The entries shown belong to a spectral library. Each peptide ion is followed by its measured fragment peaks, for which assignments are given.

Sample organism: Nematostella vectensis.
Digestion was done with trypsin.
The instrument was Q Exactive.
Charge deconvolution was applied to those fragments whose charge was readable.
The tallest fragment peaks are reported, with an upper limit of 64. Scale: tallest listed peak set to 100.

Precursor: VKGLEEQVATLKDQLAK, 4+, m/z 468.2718
    129.065 | 9
    129.102 | 86 "y1-H2O+"
    130.086 | 22 "y1-NH3+"
    132.102 | 7
    136.076 | 10
    143.118 | 27 "internal GL-CO"
    145.097 | 12 "internal AT-CO"
    147.113 | 32 "y1+"
    157.133 | 10
    171.113 | 17 "internal GL"
    173.093 | 9 "internal AT"
    173.128 | 8
    175.119 | 8
    183.112 | 14
    185.165 | 38
    187.144 | 18 "internal TL-CO"
    200.139 | 26 "y2-H2O+"
    201.123 | 10 "y2-NH3+"
    213.160 | 20
    215.139 | 6 "internal TL"
    218.149 | 16 "y2+"
    222.131 | 7
    228.134 | 7 "internal QV"
    228.170 | 8 "b2+"
    233.165 | 13
    240.099 | 9
    241.082 | 8
    244.092 | 7 "internal DQ"
    261.159 | 9
    262.150 | 9
    327.201 | 20
    377.176 | 9
    456.248 | 10
    460.273 | 10
    463.769 | 7 "prec-H2O++++"
    490.261 | 11
    527.317 | 12 "b5+"
    556.309 | 9 "y5-H2O+"
    557.293 | 8 "y5-NH3+"
    561.309 | 9
    574.319 | 39 "y5+"
    577.294 | 24
    603.294 | 7
    610.392 | 10
    656.363 | 18 "b6+"
    673.386 | 12
    674.383 | 15
    702.414 | 65 "y6+"
    707.452 | 16
    724.362 | 80
    752.339 | 9
    766.408 | 9 "b7-H2O+"
    784.420 | 29 "b7+"
    815.498 | 45 "y7+"
    821.452 | 6
    837.447 | 6
    855.492 | 10
    916.550 | 79 "y8+"
    969.570 | 35 "y9-H2O+"
    987.584 | 100 "y9+"
    1086.648 | 32 "y10+"
    1197.687 | 37 "y11-NH3+"
    1308.716 | 10
    1753.972 | 8 "y16-NH3+"
Match confidence: 99%

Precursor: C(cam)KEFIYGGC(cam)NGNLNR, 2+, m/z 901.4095
    129.102 | 31
    130.086 | 2
    133.043 | 7 "a1+"
    147.112 | 3
    175.119 | 8 "y1+"
    178.064 | 3
    188.103 | 6
    216.098 | 11
    268.130 | 2
    271.122 | 14 "b2-H2O+"
    272.106 | 9 "b2-NH3+"
    277.118 | 3 "internal EF"
    286.140 | 7
    289.132 | 22 "b2+"
    289.161 | 3 "y2+"
    291.165 | 11
    390.199 | 3 "internal EFI"
    400.164 | 6 "b3-H2O+"
    401.151 | 3 "b3-NH3+"
    402.246 | 2 "y3+"
    418.175 | 29 "b3+"
    432.174 | 6
    433.208 | 3
    472.274 | 3
    473.283 | 3
    485.198 | 6
    486.184 | 2
    503.208 | 7
    516.278 | 48
    565.245 | 11 "b4+"
    573.310 | 6 "y5+"
    598.283 | 2
    627.306 | 3
    645.322 | 6
    650.328 | 6 "a5+"
    661.313 | 2
    670.334 | 3
    678.330 | 9 "b5+"
    773.420 | 3
    793.404 | 2
    821.888 | 3
    841.389 | 3 "b6+"
    847.381 | 2 "y7+"
    870.425 | 3
    887.460 | 10
    892.434 | 13
    904.404 | 10 "y8+"
    944.402 | 3 "y9-NH3+"
    961.427 | 63 "y9+"
    1000.544 | 9
    1071.577 | 8
    1072.601 | 3
    1124.489 | 100 "y10+"
    1185.621 | 19
    1237.574 | 40 "y11+"
    1285.621 | 3
    1286.652 | 7
    1298.708 | 5
    1369.741 | 4
    1384.639 | 37 "y12+"
    1495.704 | 2
    1496.666 | 3 "y13-NH3+"
    1513.680 | 18
    1784.834 | 17
Match confidence: 99%

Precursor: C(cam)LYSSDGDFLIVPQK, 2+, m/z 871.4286
    120.081 | 5 "F immonium"
    129.102 | 5 "y1-H2O+"
    133.043 | 9 "a1+"
    136.076 | 15 "Y immonium"
    147.113 | 4 "y1+"
    155.118 | 8
    161.038 | 4
    169.097 | 3
    183.113 | 8
    198.123 | 3 "internal PQ-CO"
    201.123 | 3
    215.139 | 2
    226.119 | 23 "internal PQ"
    229.100 | 6
    229.118 | 1
    246.127 | 89 "a2+"
    251.103 | 4 "internal YS"
    257.161 | 3 "y2-H2O+"
    258.145 | 14 "y2-NH3+"
    261.159 | 1 "internal FL"
    274.122 | 50 "b2+"
    275.171 | 6 "y2+"
    316.151 | 6
    337.186 | 5
    344.144 | 3
    354.213 | 5 "y3-H2O+"
    372.224 | 100 "y3+"
    374.243 | 2 "internal FLI"
    405.213 | 3
    409.190 | 3 "a3+"
    433.208 | 3 "internal GDFL"
    435.150 | 2 "internal DGDF"
    437.185 | 25 "b3+"
    443.213 | 3
    471.293 | 33 "y4+"
    524.220 | 2 "b4+"
    546.289 | 3
    548.233 | 4
    584.378 | 5 "y5+"
    591.206 | 3
    623.281 | 4
    635.271 | 2
    641.275 | 2
    661.319 | 3
    697.461 | 3 "y6+"
    704.288 | 2
    722.303 | 4
    835.380 | 5
    844.525 | 5 "y7+"
    885.365 | 3
    905.461 | 4
    934.451 | 5
    991.484 | 2
    998.453 | 5
    1016.576 | 5 "y9+"
    1097.510 | 4
    1131.615 | 5
    1132.592 | 2
    1158.478 | 2 "b10+"
    1218.637 | 10 "y11+"
    1222.614 | 4
    1223.606 | 8
    1305.670 | 22 "y12+"
    1468.726 | 19 "y13+"
Match confidence: 99%

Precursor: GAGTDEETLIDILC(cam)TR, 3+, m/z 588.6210
    129.066 | 7 "b2+"
    129.102 | 4
    130.065 | 3
    133.043 | 1 "C(cam) immonium"
    136.076 | 4
    156.077 | 1
    158.093 | 2 "a3+"
    159.092 | 9
    175.119 | 11 "y1+"
    183.113 | 1
    187.144 | 5 "internal TL-CO"
    199.180 | 4 "internal LI-CO"
    201.123 | 16 "internal ID-CO"
    212.102 | 3
    213.087 | 1
    214.119 | 1
    215.139 | 3 "internal TL"
    216.079 | 3
    227.175 | 1 "internal LI"
    229.118 | 13 "internal ID"
    241.129 | 1
    244.165 | 4
    245.077 | 4 "internal DE"
    249.123 | 1
    256.094 | 4
    259.139 | 4 "y2-NH3+"
    275.144 | 3 "y4++"
    276.166 | 7 "y2+"
    277.118 | 3
    287.135 | 3 "b4+"
    303.144 | 5
    313.154 | 4
    325.184 | 2
    342.202 | 5 "internal LID"
    354.138 | 2
    374.120 | 3 "internal DEE"
    384.149 | 3 "b5-H2O+"
    402.163 | 3 "b5+"
    419.171 | 8 "y3-NH3+"
    436.197 | 56 "y3+"
    457.157 | 3
    475.166 | 1 "internal TDEE"
    513.194 | 3 "b6-H2O+"
    532.257 | 3 "y4-NH3+"
    549.281 | 87 "y4+"
    570.239 | 2
    642.235 | 5 "b7-H2O+"
    660.248 | 5 "b7+"
    662.365 | 43 "y5+"
    663.267 | 4
    725.273 | 5
    728.306 | 3
    743.280 | 16 "b8-H2O+"
    761.283 | 5
    762.303 | 3
    777.391 | 100 "y6+"
    780.383 | 1
    838.358 | 6
    856.365 | 22 "b9-H2O+"
    874.374 | 14 "b9+"
    890.476 | 21 "y7+"
    969.435 | 1
    1084.478 | 1 "b11-H2O+"
    1102.490 | 8 "b11+"
Match confidence: 99%